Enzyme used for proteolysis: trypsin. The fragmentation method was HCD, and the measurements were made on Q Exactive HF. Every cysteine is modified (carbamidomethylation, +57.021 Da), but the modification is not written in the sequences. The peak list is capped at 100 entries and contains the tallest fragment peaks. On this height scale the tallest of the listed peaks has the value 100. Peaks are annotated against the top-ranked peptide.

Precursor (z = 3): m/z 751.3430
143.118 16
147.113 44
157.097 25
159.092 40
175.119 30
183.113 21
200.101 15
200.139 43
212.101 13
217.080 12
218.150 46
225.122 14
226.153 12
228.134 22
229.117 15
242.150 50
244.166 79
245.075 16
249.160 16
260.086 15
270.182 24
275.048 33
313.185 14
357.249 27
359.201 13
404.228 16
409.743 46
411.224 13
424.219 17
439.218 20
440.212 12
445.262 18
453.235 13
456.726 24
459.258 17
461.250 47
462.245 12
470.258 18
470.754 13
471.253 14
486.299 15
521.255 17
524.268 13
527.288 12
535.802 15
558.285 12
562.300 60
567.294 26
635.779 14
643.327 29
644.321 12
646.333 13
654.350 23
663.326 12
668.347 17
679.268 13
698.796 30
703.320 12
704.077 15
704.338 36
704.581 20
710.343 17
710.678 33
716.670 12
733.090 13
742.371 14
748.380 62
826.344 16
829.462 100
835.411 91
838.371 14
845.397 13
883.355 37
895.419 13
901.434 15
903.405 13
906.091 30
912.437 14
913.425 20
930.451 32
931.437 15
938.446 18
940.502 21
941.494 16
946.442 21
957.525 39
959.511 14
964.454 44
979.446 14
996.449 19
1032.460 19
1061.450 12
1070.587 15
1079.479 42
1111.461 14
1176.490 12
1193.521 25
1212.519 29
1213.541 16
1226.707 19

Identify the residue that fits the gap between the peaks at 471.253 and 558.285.
Between the peaks lies a gap of 87.032, matching serine (S), for which the residue mass is 87.032.

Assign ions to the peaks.
147.113 -> y1 +K; 218.150 -> y2 +A; 404.228 -> y3 +W; 461.250 -> y4 +G; 562.300 -> y5 +T; 748.380 -> y6 +W; 835.411 -> y7 +S; 964.454 -> y8 +E; 1079.479 -> y9 +D; 1193.521 -> y10 +N; 228.134 -> b2 +QV; 471.253 -> b4 +KD; 558.285 -> b5 +S; 930.451 -> b9; 946.442 -> y8-H2O; 1176.490 -> y10-NH3; 654.350 -> b6-NH3; 912.437 -> b9-H2O; 913.425 -> b9-NH3; 456.726 -> b9-H2O++; 635.779 -> b12-H2O++; 200.139 -> a2; 260.086 -> int(SGD); 159.092 -> imm W

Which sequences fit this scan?
QVKDSLSGDENDESWTGWAK [99%]

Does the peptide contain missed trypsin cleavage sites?
1 skipped, after K3.

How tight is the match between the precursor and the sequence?
m/z calculated: 751.3416. Resulting error: +1.9 ppm.